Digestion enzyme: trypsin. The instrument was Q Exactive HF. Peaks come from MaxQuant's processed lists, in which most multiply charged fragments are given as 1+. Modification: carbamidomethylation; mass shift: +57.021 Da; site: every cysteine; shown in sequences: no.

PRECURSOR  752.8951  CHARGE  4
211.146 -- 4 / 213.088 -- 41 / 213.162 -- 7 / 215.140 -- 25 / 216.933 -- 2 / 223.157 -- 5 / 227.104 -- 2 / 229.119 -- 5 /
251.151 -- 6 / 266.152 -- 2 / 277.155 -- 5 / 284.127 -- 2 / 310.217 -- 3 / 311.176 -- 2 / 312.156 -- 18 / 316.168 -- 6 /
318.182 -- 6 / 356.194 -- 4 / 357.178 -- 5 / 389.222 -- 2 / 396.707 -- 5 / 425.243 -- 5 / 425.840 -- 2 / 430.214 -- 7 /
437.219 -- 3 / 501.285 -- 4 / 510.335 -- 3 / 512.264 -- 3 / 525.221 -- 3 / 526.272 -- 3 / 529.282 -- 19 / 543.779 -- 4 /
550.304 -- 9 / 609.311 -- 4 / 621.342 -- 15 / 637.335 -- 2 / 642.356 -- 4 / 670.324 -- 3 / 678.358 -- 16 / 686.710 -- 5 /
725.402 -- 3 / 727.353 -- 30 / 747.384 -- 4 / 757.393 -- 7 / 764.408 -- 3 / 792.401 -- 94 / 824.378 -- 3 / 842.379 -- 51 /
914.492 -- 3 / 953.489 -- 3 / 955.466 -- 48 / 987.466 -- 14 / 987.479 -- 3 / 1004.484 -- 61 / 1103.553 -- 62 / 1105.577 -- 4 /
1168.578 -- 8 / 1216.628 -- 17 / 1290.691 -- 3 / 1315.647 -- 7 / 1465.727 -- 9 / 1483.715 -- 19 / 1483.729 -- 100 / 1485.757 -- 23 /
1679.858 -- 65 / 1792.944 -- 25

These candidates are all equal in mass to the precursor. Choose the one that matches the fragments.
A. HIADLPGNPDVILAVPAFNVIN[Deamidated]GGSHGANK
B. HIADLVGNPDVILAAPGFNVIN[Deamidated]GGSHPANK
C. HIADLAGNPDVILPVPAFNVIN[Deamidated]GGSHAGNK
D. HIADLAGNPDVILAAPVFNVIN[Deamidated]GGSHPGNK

Option: C; peptide: HIADLAGNPDVILPVPAFNVIN[Deamidated]GGSHAGNK.

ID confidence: confident
Fragment matches: 211.146: int(LP) | 213.088: int(PD) | 213.162: int(VI) | 223.157: a2 | 229.119: int(DL) | 251.151: b2 | 310.217: int(LPV) | 311.176: b6²⁺ | 312.156: int(PDV) | 316.168: int(PAF) | 318.182: y3 | 356.194: int(LAGN) | 357.178: int(DLAG) | 389.222: y4 | 396.707: b8²⁺ | 425.243: int(PDVI) | 430.214: int(PAFN) | 437.219: b4 | 526.272: y5 | 529.282: int(PAFNV) | 550.304: b5 | 621.342: b6 | 670.324: y7 | 678.358: b7 | 727.353: y8 | 764.408: a8 | 792.401: b8 | 824.378: y9-H2O | 842.379: y9 | 955.466: y10 | 987.466: b10-NH3 | 1004.484: b10 | 1103.553: b11 | 1168.578: y12 | 1216.628: b12 | 1315.647: y13 | 1465.727: y15-H2O | 1483.729: y15 | 1679.858: y17 | 1792.944: y18